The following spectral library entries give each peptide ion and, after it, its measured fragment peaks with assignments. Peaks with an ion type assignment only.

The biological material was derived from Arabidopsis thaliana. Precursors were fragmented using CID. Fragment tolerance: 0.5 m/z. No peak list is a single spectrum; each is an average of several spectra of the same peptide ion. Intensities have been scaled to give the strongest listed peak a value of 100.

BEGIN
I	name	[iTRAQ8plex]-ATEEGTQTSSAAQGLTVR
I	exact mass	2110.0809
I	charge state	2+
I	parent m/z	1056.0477
MZ	rel. int.	label
606.4	47	b3
673.3	48	y6
744.5	40	y7
792.4	23	b5
875.5	27	b6-H2O
989.6	62	y10
990.5	28	y10 13C
1072.7	6	y11-H2O
1191.8	11	b9-H2O
1218.7	36	y12
1319.7	24	y13
1367.9	18	b11
1487.9	16	y15-H2O
1566.8	30	b13
1567.9	20	b13 13C
1735.9	100	y17
END
Confidence in the match: 0.99

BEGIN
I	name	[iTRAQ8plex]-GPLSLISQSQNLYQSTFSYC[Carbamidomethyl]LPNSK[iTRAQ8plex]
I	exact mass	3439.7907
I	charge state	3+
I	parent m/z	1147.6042
MZ	rel. int.	label
749.5	100	y4
750.5	23	y4 13C
772.2	27	b12++
862.7	23	y5
885.6	32	b6
886.6	13	b6 13C
917.7	13	b14++
1011.8	25	b16++
1022.6	36	y6
1076.3	97	b17-H2O++
1100.8	17	b8
1119.8	20	b18-H2O++
1128.7	18	b18++
1185.6	19	y7
1201.4	35	b19-H2O++
1272.6	37	y8
1273.7	15	y8 13C
1290.5	23	b20++
1346.6	24	b21++
1419.6	14	y9
1429.7	19	b11
1496.1	20	b24++
1542.9	18	b12
1543.8	13	b12 13C
1705.8	13	b13
1833.9	15	b14
END
Confidence in the match: 0.99

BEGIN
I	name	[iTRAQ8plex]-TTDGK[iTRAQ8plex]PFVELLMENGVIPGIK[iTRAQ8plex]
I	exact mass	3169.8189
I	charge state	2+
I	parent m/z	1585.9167
MZ	rel. int.	label
622.3	43	b3
623.3	14	b3 13C
718.5	100	y4
719.6	19	y4 13C
831.6	17	y5
1101.7	13	y8
1111.6	28	b5
1112.8	11	b5 13C
1275.5	21	y18++
1355.7	8	b7
1810.2	10	b11
1811.1	10	b11 13C
END
Confidence in the match: 0.99

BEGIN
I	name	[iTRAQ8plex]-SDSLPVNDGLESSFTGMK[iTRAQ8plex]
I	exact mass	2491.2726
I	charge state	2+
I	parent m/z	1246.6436
MZ	rel. int.	label
451.4	9	y1
507.2	42	b2
508.3	9	b2 13C
576.4	13	b3-H2O
594.4	12	b3
689.4	28	b4-H2O
707.5	34	b4
887.6	10	y5
903.5	9	b6
1017.7	9	b7
1061.7	20	y7
1115.6	11	b8-NH3
1132.7	85	b8
1133.6	48	b8 13C
1190.6	11	y8
1302.7	11	b10
1342.7	10	y10-H2O
1360.8	100	y10
1361.8	52	y10 13C
1431.8	12	b11
1589.8	11	y12
1785.9	64	y14
1786.9	49	y14 13C
END
Confidence in the match: 0.99